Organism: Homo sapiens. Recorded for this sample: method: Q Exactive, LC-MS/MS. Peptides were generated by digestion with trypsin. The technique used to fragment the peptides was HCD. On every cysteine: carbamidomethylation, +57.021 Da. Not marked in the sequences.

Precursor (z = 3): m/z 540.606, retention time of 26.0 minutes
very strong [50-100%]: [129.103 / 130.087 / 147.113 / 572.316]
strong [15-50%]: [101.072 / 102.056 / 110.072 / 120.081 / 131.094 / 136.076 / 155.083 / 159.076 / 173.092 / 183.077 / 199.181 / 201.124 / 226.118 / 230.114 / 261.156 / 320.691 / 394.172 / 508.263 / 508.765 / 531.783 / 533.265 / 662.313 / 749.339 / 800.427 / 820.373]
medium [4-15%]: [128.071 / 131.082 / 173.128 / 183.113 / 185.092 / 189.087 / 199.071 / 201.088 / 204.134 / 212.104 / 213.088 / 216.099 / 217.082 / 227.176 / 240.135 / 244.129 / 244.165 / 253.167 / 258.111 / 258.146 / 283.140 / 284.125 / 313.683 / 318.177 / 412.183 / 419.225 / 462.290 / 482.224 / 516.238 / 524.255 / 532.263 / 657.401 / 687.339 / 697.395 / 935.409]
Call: LRSTNLDASENTGNK (confident)
Matched intensity: 47% | Protein: Protein ELYS (AHCTF1, Q8WYP5) | Position in protein: 1906-1920 | Measured neutral mass: 1618.796 Da
What each peak is: 102.056 is immonium E, 129.103 is y1-H2O, 130.087 is y1-NH3, 131.082 is y2 2+, 147.113 is y1, 244.129 is y2-NH3, 253.167 is b2-NH3, 261.156 is y2, 318.177 is y3, 419.225 is y4, 516.238 is y5-NH3, 533.265 is y5, 572.316 is b5, 662.313 is y6, 749.339 is y7, 800.427 is b7, 820.373 is y8, 935.409 is y9